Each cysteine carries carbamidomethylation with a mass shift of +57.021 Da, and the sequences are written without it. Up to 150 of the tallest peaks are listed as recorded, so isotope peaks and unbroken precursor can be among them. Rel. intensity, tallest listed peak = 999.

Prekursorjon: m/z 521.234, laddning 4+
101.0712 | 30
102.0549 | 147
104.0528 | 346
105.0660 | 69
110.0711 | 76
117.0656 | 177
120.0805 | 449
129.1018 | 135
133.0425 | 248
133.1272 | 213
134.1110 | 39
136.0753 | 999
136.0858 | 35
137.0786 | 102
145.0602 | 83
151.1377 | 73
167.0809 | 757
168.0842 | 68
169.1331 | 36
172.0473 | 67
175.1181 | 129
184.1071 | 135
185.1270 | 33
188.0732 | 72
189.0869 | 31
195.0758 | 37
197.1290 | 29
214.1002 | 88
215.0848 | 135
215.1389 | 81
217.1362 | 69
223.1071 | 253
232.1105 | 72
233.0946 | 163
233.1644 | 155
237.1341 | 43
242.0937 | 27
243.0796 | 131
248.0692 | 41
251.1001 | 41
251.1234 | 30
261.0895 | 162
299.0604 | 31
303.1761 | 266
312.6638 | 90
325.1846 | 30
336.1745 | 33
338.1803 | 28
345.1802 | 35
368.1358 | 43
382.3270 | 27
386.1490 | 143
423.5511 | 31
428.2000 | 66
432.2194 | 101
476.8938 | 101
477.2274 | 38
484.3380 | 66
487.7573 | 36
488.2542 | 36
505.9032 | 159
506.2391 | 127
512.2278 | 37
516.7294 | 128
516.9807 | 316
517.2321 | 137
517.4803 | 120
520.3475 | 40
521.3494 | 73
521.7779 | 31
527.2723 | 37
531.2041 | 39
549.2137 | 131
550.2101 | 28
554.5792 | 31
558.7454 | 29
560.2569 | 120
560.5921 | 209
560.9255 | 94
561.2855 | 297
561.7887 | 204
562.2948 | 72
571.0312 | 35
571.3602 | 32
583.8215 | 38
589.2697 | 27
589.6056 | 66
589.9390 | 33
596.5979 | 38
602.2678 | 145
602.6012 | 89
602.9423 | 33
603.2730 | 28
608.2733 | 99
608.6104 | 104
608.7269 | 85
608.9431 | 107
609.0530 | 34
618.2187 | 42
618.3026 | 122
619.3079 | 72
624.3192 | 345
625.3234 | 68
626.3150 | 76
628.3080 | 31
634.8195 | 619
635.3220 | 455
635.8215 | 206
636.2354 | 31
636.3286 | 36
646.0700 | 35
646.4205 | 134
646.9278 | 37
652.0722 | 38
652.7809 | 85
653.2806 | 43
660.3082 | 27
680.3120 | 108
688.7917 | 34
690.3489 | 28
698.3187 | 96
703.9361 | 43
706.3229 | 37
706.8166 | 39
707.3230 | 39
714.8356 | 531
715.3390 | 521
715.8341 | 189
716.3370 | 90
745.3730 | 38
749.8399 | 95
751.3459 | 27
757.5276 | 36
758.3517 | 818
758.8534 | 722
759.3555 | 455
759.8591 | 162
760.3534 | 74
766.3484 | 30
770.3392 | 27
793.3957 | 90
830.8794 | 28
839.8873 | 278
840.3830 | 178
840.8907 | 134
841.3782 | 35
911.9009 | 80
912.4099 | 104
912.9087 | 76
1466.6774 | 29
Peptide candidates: {"QMGSYSCFFREEKEQR": 0.99}
Modified residues: only the fixed ones | Calculated mass: 2080.9095 Da | Bonds covered: 12 of 15 | From protein: Embigin (EMB, Q6PCB8) | Protein positions: 136-151 | Protein's organism: Homo sapiens
Labelled peaks: Y immonium = 136.0753; y11^2 = 758.3517; y11^2+i = 758.8534; y9^2 = 634.8195; y10^2 = 714.8356; y10^2+i = 715.3390; y9^2+i = 635.3220; y11^2+2i = 759.3555; F immonium = 120.0805; M immonium = 104.0528; parent-NH3^4 = 516.9807; y8^2 = 561.2855; y12^2 = 839.8873; y2 = 303.1761; int(SY-CO) = 223.1071; C(cam) immonium = 133.0425; y12^3+i = 560.5921; y9^2+2i = 635.8215; y8^2+i = 561.7887; y10^2+2i = 715.8341; y12^2+i = 840.3830; int(GS-CO) = 117.0656; y11^2+3i = 759.8591; y11^3 = 505.9032; E immonium = 102.0549; b4-H2O = 386.1490; parent-NH3^4+i = 517.2321; y12^2+2i = 840.8907; b5-H2O = 549.2137; b2-NH3 = 243.0796; y1 = 175.1181; parent-H2O^4 = 516.7294; y11^3+i = 506.2391; parent-NH3^4+2i = 517.4803; y12^3 = 560.2569; y14^3+2i = 608.9431; y14^3+i = 608.6104; y14^2+i = 912.4099; Y immonium+i = 137.0786; y3 = 432.2194; y10^3 = 476.8938; y14^3 = 608.2733; y11-NH3^2 = 749.8399; y12^3+2i = 560.9255; y10^2+3i = 716.3370; int(GS) = 145.0602; y14^2 = 911.9009; y14^2+2i = 912.9087; y8^2+2i = 562.2948; a2 = 232.1105; int(SY) = 251.1001; int(SC) = 248.0692; y10^3+i = 477.2274; y10-NH3^2 = 706.3229; y9^2+3i = 636.3286; y7^2 = 487.7573; y7^2+i = 488.2542; y5^2 = 345.1802; y5-H2O^2 = 336.1745; y9^3 = 423.5511; b6-H2O = 636.2354; a1 = 101.0712; y12-H2O^2 = 830.8794; b2-H2O = 242.0937; y13^3 = 589.2697

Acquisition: The sample was taken from Homo sapiens. Cleaved with trypsin. Spectra were acquired by HCD fragmentation.